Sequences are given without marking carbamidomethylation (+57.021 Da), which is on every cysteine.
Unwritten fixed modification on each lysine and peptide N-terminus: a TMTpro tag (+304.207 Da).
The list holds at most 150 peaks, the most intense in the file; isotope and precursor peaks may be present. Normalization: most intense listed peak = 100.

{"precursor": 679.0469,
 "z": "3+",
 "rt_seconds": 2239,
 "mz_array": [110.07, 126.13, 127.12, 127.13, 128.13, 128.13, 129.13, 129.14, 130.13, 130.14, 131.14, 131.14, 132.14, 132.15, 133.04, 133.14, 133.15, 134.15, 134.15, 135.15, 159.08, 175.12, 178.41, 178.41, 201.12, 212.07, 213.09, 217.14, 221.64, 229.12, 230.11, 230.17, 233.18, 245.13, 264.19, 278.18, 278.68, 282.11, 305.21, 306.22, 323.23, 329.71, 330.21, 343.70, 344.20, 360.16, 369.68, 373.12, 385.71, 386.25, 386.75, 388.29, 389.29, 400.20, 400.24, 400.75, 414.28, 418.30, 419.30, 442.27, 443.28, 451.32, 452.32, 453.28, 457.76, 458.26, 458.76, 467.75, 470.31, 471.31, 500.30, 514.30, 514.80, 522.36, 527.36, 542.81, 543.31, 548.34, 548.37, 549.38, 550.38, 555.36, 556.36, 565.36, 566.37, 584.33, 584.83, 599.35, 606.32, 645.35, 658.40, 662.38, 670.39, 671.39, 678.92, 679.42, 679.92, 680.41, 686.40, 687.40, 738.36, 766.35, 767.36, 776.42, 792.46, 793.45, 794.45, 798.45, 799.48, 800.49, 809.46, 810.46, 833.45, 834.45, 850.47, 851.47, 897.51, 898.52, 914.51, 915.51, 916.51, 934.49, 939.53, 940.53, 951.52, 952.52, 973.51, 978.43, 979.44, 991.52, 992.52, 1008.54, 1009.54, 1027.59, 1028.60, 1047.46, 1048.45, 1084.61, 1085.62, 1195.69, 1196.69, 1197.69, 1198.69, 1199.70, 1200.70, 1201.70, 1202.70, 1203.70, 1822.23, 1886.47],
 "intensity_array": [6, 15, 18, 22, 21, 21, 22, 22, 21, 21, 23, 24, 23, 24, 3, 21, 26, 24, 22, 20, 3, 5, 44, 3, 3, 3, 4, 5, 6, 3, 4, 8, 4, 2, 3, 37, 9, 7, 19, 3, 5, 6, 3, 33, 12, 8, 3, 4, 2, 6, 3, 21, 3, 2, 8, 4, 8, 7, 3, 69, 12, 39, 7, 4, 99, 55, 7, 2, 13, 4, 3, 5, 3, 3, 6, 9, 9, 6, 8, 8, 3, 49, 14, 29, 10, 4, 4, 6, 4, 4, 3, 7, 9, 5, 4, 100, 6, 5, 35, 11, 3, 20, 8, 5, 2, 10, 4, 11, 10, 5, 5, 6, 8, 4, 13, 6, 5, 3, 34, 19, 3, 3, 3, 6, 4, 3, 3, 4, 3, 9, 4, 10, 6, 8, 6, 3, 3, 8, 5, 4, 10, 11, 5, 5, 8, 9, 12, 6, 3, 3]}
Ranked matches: {"HIMIDLGTGNNNK": "very high, 99%"}
Chemical formula: C75[13C]14H149N21[15N]4O26S | Calculated monoisotopic mass: 2034.1177 Da | Error: +0.6 ppm | Share of listed intensity explained: 71% | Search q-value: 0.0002 | Protein's organism: Homo sapiens | Measured neutral mass: 2034.119 Da
Peak assignments: 110.07 imm H, 126.13 tag reporter, 127.12 tag reporter, 127.13 tag reporter, 128.13 tag reporter, 128.13 tag reporter, 129.13 tag reporter, 129.14 tag reporter, 130.13 tag reporter, 130.14 tag reporter, 131.14 tag reporter, 131.14 tag reporter, 132.14 tag reporter, 132.15 tag reporter, 133.14 tag reporter, 133.15 tag reporter, 134.15 tag reporter, 134.15 tag reporter, 135.15 tag reporter, 159.08 int GT, 201.12 int ID-CO, 217.14 int IM-CO, 221.64 b_1^2, 229.12 int ID, 245.13 int IM, 278.18 b_2^2, 278.68 b_2^2 M+1, 305.21 cleaved tag, 306.22 cleaved tag M+1, 343.70 b_3^2, 344.20 b_3^2 M+1, 360.16 int MID, 400.24 b_4^2, 400.75 b_4^2 M+1, 414.28 a_1, 442.27 b_1, 443.28 b_1 M+1, 451.32 y_1, 452.32 y_1 M+1, 457.76 b_5^2, 458.26 b_5^2 M+1, 458.76 b_5^2 M+2, 467.75 y_6-NH3^2, 514.30 b_6^2, 514.80 b_6^2 M+1, 527.36 a_2, 542.81 b_7^2, 543.31 b_7^2 M+1, 548.34 y_2-NH3, 555.36 b_2, 556.36 b_2 M+1, 565.36 y_2, 566.37 y_2 M+1, 584.33 b_8-H2O^2, 584.83 b_8-H2O^2 M+1, 658.40 a_3, 662.38 y_3-NH3, 686.40 b_3, 687.40 b_3 M+1, 776.42 y_4-NH3, 793.45 y_4, 794.45 y_4 M+1, 799.48 b_4, 800.49 b_4 M+1, 833.45 y_5-NH3, 834.45 y_5-NH3 M+1, 850.47 y_5, 851.47 y_5 M+1, 914.51 b_5, 915.51 b_5 M+1, 916.51 b_5 M+2, 934.49 y_6-NH3, 951.52 y_6, 952.52 y_6 M+1, 991.52 y_7-NH3, 992.52 y_7-NH3 M+1, 1008.54 y_7, 1009.54 y_7 M+1, 1027.59 b_6, 1028.60 b_6 M+1, 1084.61 b_7, 1085.62 b_7 M+1

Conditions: The biological material was derived from Homo sapiens. The protease here was trypsin. Instrument and fragmentation method: Orbitrap Fusion Lumos, HCD.